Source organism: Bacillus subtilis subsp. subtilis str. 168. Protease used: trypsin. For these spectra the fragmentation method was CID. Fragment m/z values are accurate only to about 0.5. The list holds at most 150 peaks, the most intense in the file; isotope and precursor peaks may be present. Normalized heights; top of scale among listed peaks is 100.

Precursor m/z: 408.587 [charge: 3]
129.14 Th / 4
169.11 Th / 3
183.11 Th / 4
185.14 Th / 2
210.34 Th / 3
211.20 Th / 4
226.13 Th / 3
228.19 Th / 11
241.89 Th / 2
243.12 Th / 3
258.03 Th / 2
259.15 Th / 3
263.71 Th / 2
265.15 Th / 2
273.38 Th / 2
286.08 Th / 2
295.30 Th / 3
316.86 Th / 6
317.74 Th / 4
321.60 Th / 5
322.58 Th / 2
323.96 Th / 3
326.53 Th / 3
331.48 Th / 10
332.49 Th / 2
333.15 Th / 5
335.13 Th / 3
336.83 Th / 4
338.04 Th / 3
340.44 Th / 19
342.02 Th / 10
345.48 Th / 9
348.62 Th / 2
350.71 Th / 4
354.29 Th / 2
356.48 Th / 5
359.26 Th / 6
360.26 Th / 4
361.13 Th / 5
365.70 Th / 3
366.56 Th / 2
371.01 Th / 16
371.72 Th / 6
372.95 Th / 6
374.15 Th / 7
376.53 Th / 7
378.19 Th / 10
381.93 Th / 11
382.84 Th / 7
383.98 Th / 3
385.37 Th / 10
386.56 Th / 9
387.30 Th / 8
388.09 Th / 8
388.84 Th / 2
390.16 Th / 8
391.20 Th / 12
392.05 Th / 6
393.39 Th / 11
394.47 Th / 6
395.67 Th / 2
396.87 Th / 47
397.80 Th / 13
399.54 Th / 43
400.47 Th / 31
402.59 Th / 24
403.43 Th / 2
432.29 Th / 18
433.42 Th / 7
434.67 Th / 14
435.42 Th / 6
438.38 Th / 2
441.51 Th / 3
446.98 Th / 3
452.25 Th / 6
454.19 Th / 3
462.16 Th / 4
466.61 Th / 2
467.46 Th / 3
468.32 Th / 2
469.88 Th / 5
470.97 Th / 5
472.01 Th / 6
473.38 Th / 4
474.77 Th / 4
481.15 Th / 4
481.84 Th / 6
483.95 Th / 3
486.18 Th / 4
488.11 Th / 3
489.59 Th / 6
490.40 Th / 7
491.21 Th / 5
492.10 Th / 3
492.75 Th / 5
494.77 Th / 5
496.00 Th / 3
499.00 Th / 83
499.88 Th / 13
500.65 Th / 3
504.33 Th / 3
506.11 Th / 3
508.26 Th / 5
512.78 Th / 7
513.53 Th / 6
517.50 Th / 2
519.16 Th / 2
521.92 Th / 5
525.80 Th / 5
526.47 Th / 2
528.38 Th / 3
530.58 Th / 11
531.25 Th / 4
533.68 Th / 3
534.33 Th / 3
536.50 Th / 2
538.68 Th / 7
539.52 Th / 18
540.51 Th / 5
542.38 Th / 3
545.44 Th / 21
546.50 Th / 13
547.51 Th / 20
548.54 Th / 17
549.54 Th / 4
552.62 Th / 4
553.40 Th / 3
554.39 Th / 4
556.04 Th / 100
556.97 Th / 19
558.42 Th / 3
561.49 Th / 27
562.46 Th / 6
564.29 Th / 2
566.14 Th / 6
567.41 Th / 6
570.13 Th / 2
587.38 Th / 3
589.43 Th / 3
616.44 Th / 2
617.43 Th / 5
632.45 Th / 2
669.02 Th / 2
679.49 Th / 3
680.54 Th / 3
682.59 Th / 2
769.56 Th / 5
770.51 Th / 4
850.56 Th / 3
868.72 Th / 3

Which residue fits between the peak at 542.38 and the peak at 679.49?
The gap is 137.11, which matches histidine (H), residue mass 137.06.

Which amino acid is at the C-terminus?
K, lysine.

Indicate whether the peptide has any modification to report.
The answer is no.

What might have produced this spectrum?
1. INKVSHLVSVK	very strong, 99%

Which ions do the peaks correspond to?
331.48 b6-H2O++, 340.44 b6++, 342.02 y6++, 371.01 y10+++, 385.37 y7++, 396.87 b7++, 402.59 precursor-H2O+++, 432.29 y4+, 433.42 y4+ isotope, 434.67 y8++, 499.00 y9++, 530.58 b10-H2O++, 539.52 b10++, 542.38 b5+, 545.44 y5+, 556.04 y10++, 679.49 b6+, 769.56 y7+

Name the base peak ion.
Peak at m/z 556.04, assigned y10++: the last 10 residues (NKVSHLVSVK), charge 2+.